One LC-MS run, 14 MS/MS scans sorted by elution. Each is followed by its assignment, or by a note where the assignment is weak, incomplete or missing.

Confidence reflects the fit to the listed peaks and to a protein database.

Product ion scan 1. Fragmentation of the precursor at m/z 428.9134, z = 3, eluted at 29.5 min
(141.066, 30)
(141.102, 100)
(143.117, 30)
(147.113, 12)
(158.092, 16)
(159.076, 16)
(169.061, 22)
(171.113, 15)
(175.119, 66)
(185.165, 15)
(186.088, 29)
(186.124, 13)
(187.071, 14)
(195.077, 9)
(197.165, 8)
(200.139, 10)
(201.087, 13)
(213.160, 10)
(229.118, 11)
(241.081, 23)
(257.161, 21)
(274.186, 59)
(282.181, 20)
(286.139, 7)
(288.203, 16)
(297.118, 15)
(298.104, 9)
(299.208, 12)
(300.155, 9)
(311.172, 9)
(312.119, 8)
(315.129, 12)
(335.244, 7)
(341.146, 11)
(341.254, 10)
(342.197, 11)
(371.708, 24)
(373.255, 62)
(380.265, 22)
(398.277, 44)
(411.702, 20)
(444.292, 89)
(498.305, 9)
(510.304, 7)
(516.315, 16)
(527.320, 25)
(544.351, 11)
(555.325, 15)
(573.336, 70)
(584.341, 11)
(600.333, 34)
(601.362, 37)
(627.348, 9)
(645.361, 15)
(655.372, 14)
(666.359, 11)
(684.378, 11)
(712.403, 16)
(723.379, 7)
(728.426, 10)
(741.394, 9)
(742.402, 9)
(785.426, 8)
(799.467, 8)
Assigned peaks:
y1 175.119
y2 274.186
y3 373.255
y4 444.292
y5 573.336
b2 299.208
b3 398.277
b4 527.320
b5 584.341
b6 712.403
y1-NH3 158.092
y2-NH3 257.161
y5-H2O 555.325
y6-H2O++ 342.197
y7-NH3 741.394
b2-NH3 282.181
b2-H2O++ 141.102
b3-H2O 380.265
internal AV-CO 143.117
internal EG-CO 159.076
internal EG-H2O 169.061
internal AV 171.113
internal LV-CO 185.165
internal GQ 186.088
internal EG 187.071
internal EA 201.087
internal LV 213.160
internal VE 229.118
internal VEG 286.139
internal EGQ-H2O 297.118
internal EAV 300.155
internal EGQ 315.129
Rank 1: K(cam)LVEGQEAVVR, probability 0.70 or (cam)-KLVEGQEAVVR, probability 0.20
The site of the modification is ambiguous.

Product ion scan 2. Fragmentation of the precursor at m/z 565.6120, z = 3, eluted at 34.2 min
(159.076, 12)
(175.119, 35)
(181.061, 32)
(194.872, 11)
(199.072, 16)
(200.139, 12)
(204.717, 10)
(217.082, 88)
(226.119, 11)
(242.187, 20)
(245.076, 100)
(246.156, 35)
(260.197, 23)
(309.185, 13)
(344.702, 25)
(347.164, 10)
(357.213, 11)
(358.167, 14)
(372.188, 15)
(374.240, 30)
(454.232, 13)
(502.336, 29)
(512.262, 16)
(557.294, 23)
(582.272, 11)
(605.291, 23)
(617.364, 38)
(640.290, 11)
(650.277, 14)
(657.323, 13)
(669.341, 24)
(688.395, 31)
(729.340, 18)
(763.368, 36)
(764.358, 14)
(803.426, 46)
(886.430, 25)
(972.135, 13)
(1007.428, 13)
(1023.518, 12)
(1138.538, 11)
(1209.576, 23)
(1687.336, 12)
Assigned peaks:
y2 260.197
y3 374.240
y4 502.336
y5 617.364
y5++ 309.185
y6 688.395
y6++ 344.702
y7 803.426
y9 1023.518
y9++ 512.262
y10 1138.538
y11 1209.576
y11++ 605.291
y12++ 669.341
b2 245.076
b3 358.167
b5 557.294
b7 729.340
b9 1007.428
y2-H2O 242.187
y3-NH3 357.213
a2 217.082
internal KA 200.139
internal KAN(deam)G 372.188
Rank 1: DELKAN(deam)GYDADKNLK, probability 0.99

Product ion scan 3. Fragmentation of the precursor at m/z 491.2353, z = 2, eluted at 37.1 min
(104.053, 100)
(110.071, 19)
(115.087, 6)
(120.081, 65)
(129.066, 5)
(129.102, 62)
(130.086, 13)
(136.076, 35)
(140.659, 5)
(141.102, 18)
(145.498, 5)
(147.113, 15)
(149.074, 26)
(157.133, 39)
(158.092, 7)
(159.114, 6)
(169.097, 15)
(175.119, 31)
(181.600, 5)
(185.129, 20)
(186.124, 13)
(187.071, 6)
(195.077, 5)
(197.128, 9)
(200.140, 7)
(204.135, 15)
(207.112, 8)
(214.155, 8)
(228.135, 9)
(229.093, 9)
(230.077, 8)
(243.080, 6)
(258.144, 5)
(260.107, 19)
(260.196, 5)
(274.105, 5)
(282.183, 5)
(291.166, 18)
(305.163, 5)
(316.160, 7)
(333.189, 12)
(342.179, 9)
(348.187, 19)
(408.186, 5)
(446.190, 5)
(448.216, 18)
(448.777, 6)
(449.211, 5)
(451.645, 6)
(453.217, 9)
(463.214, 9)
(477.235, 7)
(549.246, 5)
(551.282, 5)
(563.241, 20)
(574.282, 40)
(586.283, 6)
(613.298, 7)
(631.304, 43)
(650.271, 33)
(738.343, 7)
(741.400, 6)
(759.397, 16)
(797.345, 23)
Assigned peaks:
y1 175.119
y3 333.189
y4 448.216
y5 563.241
y6 650.271
y7 797.345
b2 185.129
y1-NH3 158.092
y3-NH3 316.160
a2 157.133
internal DAS 274.105
imm. F 120.081
Rank 1: ALFSN(deam)DASR, probability 0.99

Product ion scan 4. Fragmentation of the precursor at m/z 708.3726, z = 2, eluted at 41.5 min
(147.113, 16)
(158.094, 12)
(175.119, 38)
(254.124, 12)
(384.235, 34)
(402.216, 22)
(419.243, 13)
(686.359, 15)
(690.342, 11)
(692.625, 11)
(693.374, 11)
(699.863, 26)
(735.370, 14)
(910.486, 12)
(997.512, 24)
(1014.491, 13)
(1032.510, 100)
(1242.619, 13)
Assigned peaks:
y1 175.119
y3 419.243
y6 735.370
y9 1032.510
b3 384.235
b8 910.486
b9 997.512
y1-NH3 158.094
y3-NH3 402.216
y9-H2O 1014.491
prec-NH3++ 699.863
Rank 1: LNRPAETQSPFR, probability 0.85

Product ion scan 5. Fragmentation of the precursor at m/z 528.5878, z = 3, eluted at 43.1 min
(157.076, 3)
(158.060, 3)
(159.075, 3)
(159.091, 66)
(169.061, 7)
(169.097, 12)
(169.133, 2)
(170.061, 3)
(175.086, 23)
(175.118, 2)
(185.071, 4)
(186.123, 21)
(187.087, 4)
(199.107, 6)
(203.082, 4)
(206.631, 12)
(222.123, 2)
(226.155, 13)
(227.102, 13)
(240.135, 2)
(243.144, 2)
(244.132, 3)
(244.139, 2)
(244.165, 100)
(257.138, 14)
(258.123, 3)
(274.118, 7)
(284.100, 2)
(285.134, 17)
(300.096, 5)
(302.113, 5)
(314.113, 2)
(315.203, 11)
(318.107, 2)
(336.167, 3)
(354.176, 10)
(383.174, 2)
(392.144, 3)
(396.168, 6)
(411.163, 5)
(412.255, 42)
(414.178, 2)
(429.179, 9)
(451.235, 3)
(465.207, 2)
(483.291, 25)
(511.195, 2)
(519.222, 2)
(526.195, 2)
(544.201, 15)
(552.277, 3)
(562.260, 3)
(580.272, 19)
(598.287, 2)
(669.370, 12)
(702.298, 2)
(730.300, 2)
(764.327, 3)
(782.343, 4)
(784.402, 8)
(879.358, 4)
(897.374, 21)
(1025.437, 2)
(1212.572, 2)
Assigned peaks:
y2 244.165
y3 315.203
y4 412.255
y4++ 206.631
y5 483.291
y6 669.370
y7 784.402
y10 1212.572
b6 598.287
y2-H2O 226.155
b2-H2O 169.061
b4-H2O 354.176
b5-H2O 451.235
b6-H2O 580.272
b7-H2O 782.343
b8-H2O 897.374
a2 159.075
internal AP 169.097
internal GK 186.123
internal PE-CO 199.107
internal PE 227.102
internal APA 240.135
internal GGK 243.144
internal WA 258.123
internal DW-CO 274.118
internal DW 302.113
internal W(ox)D 318.107
internal PEW(ox)-H2O 411.163
internal PEW(ox) 429.179
internal PEW(ox)D 544.201
imm. W 159.091
Rank 1: EGGKPEW(ox)DWAPAPK, probability 0.90

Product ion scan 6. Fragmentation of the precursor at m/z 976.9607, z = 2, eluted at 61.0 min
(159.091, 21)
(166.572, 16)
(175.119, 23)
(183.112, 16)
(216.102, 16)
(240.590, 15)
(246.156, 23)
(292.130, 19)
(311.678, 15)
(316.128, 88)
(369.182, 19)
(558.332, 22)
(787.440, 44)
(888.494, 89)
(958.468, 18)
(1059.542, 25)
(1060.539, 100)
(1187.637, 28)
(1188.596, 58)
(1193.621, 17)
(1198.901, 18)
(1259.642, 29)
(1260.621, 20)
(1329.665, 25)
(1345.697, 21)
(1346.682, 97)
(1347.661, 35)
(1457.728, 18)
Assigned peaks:
y1 175.119
y2 246.156
y5 558.332
y8 787.440
y9 888.494
y11 1060.539
y12 1188.596
y13 1259.642
y14 1346.682
b2 316.128
y14-NH3 1329.665
internal YQ 292.130
imm. W 159.091
Rank 1: WEYQSAQGN(deam)TGTAAQIAR, probability 0.98

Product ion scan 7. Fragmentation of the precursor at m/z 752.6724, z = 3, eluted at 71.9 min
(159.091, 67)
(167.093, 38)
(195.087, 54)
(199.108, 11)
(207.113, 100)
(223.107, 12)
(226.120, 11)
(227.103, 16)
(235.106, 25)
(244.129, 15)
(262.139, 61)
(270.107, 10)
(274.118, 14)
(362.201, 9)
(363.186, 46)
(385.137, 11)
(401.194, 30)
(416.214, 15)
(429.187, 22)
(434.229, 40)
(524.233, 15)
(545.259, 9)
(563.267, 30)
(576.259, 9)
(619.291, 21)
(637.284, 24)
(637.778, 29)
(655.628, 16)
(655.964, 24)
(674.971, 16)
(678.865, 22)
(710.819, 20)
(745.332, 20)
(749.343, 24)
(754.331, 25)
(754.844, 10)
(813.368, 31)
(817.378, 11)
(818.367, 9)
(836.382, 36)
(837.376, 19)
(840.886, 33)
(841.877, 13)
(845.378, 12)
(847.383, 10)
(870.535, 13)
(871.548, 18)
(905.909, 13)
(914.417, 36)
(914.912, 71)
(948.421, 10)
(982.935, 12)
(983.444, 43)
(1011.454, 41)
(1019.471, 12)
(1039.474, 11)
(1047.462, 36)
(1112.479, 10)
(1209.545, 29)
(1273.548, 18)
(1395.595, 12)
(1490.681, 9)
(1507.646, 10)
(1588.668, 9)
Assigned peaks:
y2 262.139
y3 363.186
y4 434.229
y5 563.267
y6 749.343
y7 836.382
y8 983.444
y9 1112.479
y10 1209.545
y14++ 840.886
y15++ 914.417
y16++ 982.935
y16+++ 655.628
y17++ 1011.454
b2 235.106
b4 429.187
b5 576.259
b9 1047.462
b9++ 524.233
b11 1273.548
b11++ 637.284
b12++ 710.819
b13 1507.646
b13++ 754.331
b14++ 847.383
y2-H2O 244.129
y4-H2O 416.214
y5-H2O 545.259
y7-H2O 818.367
y15-NH3++ 905.909
b3-H2O 274.118
b13-H2O++ 745.332
a2 207.113
a4 401.194
a9 1019.471
internal GH-CO 167.093
internal GH 195.087
internal EP-CO 199.108
internal EP 227.103
imm. W 159.091
y16+++ 13C 655.964
y15++ 13C 914.912
Rank 1: AYGHFGREEPEFSWEATDK, probability 0.99

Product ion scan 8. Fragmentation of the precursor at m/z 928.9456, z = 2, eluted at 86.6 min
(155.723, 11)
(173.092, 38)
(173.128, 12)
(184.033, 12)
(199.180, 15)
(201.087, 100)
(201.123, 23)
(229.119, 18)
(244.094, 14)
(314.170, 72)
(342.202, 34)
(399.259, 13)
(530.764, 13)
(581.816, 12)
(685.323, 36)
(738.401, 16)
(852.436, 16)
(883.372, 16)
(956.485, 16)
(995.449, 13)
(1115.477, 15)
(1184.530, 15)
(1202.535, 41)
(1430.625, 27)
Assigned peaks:
y7 685.323
y11 1115.477
y14 1430.625
b2 201.087
b3 314.170
a2 173.092
internal LS-CO 173.128
internal LS 201.123
internal LD 229.119
internal LLD 342.202
Rank 1: AELLDLSC(cam)GNVHSGTLGN, probability 0.90

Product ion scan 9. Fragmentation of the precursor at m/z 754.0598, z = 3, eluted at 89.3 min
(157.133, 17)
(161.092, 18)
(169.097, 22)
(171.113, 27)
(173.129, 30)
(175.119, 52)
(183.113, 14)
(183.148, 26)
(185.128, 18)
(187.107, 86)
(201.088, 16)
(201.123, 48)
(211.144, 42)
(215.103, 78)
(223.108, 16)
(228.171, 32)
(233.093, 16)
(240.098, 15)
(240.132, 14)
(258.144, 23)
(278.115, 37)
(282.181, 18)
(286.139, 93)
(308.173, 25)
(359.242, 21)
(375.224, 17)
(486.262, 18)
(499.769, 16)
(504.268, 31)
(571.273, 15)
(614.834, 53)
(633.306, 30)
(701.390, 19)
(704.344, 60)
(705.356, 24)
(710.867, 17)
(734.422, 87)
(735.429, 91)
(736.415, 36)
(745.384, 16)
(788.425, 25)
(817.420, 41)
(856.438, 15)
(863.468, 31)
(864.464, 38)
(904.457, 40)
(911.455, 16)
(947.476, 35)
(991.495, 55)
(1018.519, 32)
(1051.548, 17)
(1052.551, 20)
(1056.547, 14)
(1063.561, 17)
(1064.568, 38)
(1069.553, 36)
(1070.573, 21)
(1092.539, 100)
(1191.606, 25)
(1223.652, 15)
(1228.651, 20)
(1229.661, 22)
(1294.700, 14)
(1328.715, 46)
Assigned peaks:
y3 375.224
y4 504.268
y5 633.306
y6 704.344
y7 817.420
y8 904.457
y9 991.495
y10 1092.539
y11 1191.606
b2 228.171
b10++ 499.769
b11 1069.553
y2-H2O 258.144
y4-H2O 486.262
b2-NH3 211.144
b11-H2O 1051.548
b11-NH3 1052.551
internal IN(deam)G 286.139
Rank 1: VKIN(deam)GNLGNSAVTSSLAEEVEK, probability 0.65 or VKINGNLGN(deam)SAVTSSLAEEVEK, probability 0.10 or VKINGN(deam)LGNSAVTSSLAEEVEK, probability 0.10
The site of the modification is ambiguous.

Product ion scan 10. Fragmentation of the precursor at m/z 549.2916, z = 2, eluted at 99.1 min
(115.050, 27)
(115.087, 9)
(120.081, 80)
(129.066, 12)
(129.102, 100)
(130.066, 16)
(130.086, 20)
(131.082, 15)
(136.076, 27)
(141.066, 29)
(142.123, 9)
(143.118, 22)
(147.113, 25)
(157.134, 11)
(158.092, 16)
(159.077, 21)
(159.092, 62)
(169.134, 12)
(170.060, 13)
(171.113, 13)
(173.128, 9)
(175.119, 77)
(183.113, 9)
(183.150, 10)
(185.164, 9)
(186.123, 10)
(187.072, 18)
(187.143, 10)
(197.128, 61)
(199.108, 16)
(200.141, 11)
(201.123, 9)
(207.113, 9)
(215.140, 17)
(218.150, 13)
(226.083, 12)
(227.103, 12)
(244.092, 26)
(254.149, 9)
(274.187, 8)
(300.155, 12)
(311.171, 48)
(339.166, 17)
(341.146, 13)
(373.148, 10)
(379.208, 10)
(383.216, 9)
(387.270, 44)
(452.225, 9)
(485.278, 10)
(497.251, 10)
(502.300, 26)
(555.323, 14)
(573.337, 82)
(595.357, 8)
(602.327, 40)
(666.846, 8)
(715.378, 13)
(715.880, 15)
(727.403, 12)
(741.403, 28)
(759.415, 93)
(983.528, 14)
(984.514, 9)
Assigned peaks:
y1 175.119
y2 274.187
y3 387.270
y4 502.300
y5 573.337
y6 759.415
y8 983.528
b2 115.050
b3 226.083
b4 339.166
y1-NH3 158.092
y4-NH3 485.278
y5-H2O 555.323
y6-H2O 741.403
a4 311.171
internal ADL 300.155
internal WAD 373.148
imm. W 159.092
Rank 1: GGE(-h2o)IWADLVR, probability 0.65

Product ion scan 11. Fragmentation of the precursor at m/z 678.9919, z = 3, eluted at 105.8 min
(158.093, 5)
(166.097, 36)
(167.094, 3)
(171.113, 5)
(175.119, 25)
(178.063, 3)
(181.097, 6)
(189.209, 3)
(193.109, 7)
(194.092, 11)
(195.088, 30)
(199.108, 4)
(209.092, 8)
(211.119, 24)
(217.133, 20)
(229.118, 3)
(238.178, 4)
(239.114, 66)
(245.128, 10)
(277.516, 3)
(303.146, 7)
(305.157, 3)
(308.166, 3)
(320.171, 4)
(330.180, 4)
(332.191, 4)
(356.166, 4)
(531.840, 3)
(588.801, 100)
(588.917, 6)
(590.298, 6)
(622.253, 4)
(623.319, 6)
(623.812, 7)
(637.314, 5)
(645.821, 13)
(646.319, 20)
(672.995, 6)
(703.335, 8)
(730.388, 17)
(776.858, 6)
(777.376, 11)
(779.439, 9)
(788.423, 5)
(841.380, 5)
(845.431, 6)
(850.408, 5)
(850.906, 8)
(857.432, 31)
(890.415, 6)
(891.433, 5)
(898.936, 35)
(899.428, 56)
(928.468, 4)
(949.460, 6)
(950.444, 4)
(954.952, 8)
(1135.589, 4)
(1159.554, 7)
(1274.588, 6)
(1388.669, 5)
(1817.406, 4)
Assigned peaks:
y1 175.119
y6 857.432
y8++ 588.801
y9++ 646.319
y10++ 703.335
y11++ 776.858
y12++ 850.408
y13++ 898.936
y14++ 949.460
b2 239.114
y1-NH3 158.093
y2-NH3 305.157
y8-NH3 1159.554
y9-NH3 1274.588
y13-NH3++ 890.415
a2 211.119
a3 308.166
prec-H2O+++ 672.995
internal TP-CO 171.113
internal TP-H2O 181.097
internal TP 199.108
internal PF-CO 217.133
internal PF 245.128
internal YR 320.171
y12++ 13C 850.906
Rank 1: HTPFFNN(deam)YRPQFYFR, probability 0.95

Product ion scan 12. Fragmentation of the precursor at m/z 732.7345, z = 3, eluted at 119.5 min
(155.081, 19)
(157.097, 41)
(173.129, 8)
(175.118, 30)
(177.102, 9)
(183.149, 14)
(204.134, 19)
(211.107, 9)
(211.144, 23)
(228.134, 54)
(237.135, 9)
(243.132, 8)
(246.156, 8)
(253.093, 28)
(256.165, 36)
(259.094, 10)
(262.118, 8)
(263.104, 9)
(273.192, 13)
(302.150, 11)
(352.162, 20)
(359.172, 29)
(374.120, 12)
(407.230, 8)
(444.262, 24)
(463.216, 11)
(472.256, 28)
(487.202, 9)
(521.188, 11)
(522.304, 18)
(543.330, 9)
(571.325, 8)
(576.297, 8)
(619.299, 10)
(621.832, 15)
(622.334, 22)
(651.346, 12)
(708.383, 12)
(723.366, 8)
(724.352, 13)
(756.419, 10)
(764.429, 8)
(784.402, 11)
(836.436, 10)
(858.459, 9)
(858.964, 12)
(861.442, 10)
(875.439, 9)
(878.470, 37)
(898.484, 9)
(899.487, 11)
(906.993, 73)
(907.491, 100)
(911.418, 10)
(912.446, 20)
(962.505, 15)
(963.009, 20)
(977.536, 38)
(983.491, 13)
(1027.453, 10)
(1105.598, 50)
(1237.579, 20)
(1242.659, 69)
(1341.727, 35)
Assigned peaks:
y1 175.118
y2 246.156
y4 522.304
y5 651.346
y6 764.429
y7 878.470
y8 977.536
y9 1105.598
y10 1242.659
y10++ 621.832
y11 1341.727
y13++ 756.419
y15++ 858.459
y16++ 906.993
b2 157.097
b3 256.165
y7-NH3 861.442
y16-NH3++ 898.484
y17-NH3++ 962.505
internal PG 155.081
internal VQ 228.134
internal VH 237.135
internal LE 243.132
internal GFG 262.118
internal PGF 302.150
internal PGFG 359.172
internal PGFGI 472.256
internal PGFGIV 571.325
y10++ 13C 622.334
y15++ 13C 858.964
y16++ 13C 907.491
y17-NH3++ 13C 963.009
Rank 1: GVVQPGFGIVHQVNLEYLAR, probability 0.99

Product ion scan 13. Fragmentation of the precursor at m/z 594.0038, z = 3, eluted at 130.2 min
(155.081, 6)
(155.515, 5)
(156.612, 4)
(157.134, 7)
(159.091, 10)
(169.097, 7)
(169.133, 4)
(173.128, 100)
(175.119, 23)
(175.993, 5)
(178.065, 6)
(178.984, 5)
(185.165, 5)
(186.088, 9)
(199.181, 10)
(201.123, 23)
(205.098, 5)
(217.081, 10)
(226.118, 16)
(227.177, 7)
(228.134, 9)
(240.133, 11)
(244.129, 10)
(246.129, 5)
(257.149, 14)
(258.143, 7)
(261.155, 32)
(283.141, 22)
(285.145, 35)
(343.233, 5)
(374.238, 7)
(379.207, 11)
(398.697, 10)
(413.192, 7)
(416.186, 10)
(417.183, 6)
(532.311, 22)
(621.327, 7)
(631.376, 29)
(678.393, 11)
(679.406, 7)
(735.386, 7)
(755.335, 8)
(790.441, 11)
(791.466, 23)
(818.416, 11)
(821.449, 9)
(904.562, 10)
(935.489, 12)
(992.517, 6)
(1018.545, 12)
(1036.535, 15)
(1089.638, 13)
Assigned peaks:
y2 261.155
y3 374.238
y5 532.311
y6 631.376
y14++ 790.441
b2 201.123
b7 821.449
b8 935.489
b9 1036.535
y2-NH3 244.129
y5-NH3++ 258.143
a2 173.128
internal LN 228.134
internal LAH(cam) 379.207
Rank 1: TVLAH(cam)LENTIVSALNK, probability 0.55 or TVLAHLE(cam)NTIVSALNK, probability 0.10 or (cam)-TVLAHLENTIVSALNK, probability 0.05
The site of the modification is ambiguous.

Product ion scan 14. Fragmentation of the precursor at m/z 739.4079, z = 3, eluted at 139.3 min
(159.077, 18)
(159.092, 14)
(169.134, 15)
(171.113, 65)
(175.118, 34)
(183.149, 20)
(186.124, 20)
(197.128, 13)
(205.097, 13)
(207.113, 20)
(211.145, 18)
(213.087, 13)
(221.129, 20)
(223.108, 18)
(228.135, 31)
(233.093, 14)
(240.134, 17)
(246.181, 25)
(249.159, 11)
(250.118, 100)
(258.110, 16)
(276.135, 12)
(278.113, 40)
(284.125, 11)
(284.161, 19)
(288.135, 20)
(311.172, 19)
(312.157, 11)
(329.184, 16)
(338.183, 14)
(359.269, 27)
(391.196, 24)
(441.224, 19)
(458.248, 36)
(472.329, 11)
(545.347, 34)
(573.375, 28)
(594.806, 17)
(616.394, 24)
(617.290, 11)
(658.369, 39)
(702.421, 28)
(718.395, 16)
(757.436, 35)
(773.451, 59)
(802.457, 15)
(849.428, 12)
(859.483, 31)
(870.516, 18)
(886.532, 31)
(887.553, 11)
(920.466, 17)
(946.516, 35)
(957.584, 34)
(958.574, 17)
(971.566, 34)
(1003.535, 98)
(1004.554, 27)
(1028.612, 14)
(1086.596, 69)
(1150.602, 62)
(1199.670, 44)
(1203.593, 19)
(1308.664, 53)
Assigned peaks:
y1 175.118
y4 472.329
y5 573.375
y6 702.421
y7 773.451
y8 886.532
y9 957.584
y10 1028.612
b8 1003.535
b10++ 594.806
b17-H2O++ 920.466
a2 207.113
Rank 1: AYQEQVVK(cam)NAAALAETLIAR, probability 0.25 or (cam)-AYQEQVVKNAAALAETLIAR, probability 0.10
The site of the modification is ambiguous.

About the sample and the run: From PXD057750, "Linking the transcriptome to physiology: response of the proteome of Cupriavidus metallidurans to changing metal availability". The material is from Cupriavidus metallidurans CH34. Conditions of this sample: medium: Tris-buffered mineral salt medium with sodium gluconate. The protease here was trypsin. Tandem mass spectra were obtained on Orbitrap Exploris 480 by means of HCD fragmentation.